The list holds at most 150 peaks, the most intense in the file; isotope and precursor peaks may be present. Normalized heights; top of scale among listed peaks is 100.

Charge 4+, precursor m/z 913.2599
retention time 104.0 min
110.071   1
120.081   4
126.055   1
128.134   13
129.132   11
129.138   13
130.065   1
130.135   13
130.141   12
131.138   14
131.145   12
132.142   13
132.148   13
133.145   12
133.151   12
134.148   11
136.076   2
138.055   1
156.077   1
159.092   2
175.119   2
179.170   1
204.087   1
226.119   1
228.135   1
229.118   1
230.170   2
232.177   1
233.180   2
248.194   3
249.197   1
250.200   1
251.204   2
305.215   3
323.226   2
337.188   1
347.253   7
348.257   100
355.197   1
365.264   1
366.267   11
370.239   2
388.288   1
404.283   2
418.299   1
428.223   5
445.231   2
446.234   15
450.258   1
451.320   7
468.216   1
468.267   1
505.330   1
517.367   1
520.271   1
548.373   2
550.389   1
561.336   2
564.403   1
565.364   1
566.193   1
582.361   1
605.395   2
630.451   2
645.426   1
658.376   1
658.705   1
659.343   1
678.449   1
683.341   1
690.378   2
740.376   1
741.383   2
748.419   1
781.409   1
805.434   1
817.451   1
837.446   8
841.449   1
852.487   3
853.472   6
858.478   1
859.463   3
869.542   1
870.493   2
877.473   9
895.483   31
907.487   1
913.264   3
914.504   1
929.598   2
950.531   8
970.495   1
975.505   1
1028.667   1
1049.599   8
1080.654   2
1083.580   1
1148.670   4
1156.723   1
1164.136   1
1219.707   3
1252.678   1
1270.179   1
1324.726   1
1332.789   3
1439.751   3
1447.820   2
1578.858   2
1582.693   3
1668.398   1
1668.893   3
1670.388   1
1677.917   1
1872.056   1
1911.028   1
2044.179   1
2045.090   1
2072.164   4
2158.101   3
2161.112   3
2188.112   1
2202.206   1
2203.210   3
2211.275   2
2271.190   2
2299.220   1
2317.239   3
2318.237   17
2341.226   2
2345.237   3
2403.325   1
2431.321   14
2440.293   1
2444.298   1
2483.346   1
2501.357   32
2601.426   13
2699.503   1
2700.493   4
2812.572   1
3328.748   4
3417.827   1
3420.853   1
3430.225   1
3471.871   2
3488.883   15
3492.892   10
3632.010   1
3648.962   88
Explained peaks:
175.119: y1
561.336: y5
690.378: y6
837.446: y7
950.531: y8
1049.599: y9
1148.670: y10
1219.707: y11
1332.789: y12
1447.820: y13
1578.858: y14
1677.917: y15
2211.275: y17
404.283: b1
1080.654: b4
1324.726: b6
1439.751: b7
1872.056: b8
658.376: b9+++
2072.164: b10
2203.210: b11
2318.237: b12
2431.321: b13
2601.426: b15
2700.493: b16
2044.179: a10
2403.325: a13
913.264: prec++++
120.081: imm. F
305.215: whole tag
128.134: reporter ion
129.132: reporter ion
129.138: reporter ion
130.135: reporter ion
130.141: reporter ion
131.138: reporter ion
131.145: reporter ion
132.142: reporter ion
132.148: reporter ion
133.145: reporter ion
133.151: reporter ion
134.148: reporter ion
658.705: b9+++ isotope
Leading candidate: [TMTpro]-VK[TMTpro]EDEDDK[TMTpro]TVMDLAVVLFETATLR, firm
Modifications: a TMTpro tag on the N-terminus, a TMTpro tag on K2 and a TMTpro tag on K8 | Theoretical neutral mass: 3649.0106 Da | Share of listed intensity explained: 37% | Bonds covered: 17 of 23 | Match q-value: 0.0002 | Taxon: Rattus norvegicus | Precursor neutral mass: 3649.010 Da

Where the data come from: The sample was obtained from Rattus norvegicus. Protease used: trypsin. Instrument | Q Exactive HF.